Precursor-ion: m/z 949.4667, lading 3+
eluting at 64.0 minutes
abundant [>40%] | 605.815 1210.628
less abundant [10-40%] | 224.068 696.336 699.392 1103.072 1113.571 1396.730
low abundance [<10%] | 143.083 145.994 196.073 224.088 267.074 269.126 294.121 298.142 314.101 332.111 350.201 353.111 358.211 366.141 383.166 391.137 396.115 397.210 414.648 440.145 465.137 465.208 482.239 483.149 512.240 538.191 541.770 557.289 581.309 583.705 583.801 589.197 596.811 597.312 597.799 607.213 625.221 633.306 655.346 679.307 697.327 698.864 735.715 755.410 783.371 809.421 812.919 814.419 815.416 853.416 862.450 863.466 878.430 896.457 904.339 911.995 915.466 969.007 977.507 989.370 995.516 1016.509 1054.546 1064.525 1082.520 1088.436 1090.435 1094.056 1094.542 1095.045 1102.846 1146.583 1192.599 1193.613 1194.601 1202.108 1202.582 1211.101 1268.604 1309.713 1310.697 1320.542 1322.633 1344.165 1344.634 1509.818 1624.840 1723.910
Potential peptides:
1) EQVDQGPDWERGFHRINIYEVMK [very low]
Observed mass: 2845.378 Da
Fragment ions: y7 (896.457); y7-18 (878.430)

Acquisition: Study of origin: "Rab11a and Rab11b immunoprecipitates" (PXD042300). Sample organism: Homo sapiens. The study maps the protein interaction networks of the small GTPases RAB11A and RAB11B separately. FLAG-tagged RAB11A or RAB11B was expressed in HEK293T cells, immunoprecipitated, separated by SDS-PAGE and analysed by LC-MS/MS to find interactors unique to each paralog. Experimental condition: strain: HEK293T; material: cell lysate immunoprecipitate; genotype: transient overexpression of 3xFLAG-RAB11B; treatment: pull-down bait: FLAG-RAB11B; extract: anti-FLAG M2 immunoprecipitate, SDS-PAGE in-gel trypsin digest. For digestion, trypsin was used. Tandem mass spectra were obtained on Q Exactive HF by means of HCD fragmentation.